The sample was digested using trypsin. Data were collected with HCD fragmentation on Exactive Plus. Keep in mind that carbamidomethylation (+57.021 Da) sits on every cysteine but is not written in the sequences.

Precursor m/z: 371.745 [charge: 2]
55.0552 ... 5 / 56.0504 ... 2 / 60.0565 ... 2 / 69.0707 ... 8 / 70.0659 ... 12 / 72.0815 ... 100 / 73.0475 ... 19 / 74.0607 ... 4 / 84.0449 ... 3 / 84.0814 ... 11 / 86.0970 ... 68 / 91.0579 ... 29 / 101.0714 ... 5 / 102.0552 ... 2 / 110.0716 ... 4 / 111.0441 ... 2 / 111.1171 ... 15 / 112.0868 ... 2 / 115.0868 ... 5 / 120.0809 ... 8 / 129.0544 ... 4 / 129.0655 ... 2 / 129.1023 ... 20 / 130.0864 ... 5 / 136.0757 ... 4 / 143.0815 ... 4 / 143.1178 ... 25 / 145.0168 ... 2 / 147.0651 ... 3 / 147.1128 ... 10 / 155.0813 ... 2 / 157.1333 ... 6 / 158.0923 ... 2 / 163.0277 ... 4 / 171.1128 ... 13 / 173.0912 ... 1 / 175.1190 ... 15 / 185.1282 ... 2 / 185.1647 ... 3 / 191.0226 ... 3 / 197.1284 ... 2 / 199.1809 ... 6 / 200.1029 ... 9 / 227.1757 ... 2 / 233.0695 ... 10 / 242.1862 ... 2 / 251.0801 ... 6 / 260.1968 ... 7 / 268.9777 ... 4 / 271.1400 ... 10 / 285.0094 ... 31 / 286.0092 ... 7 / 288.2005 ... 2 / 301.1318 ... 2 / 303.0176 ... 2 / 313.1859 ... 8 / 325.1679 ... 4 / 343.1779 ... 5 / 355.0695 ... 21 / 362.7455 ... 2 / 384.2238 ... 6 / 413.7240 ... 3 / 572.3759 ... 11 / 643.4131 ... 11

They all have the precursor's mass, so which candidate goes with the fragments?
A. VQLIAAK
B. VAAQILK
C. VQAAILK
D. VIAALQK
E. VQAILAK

Candidate B. Matched ions (b and y): 2 for A, 5 for B, 3 for C, 2 for D and 2 for E.

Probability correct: 90%
Labelled peaks:
  147.11 y1
  260.20 y2
  572.38 y5
  643.41 y6
  171.11 b2
  129.10 y1-H2O
  130.09 y1-NH3
  242.19 y2-H2O
  143.12 a2
  115.09 int(AA-CO)
  143.08 int(AA)
  199.18 int(IL-CO)
  200.10 int(AQ)
  227.18 int(IL)
  271.14 int(AAQ)
  313.19 int(AQI)
  384.22 int(AAQI)
  72.08 imm V
  84.04 imm Q-NH3
  84.08 imm K-NH3
  86.10 imm L/I
  101.07 imm Q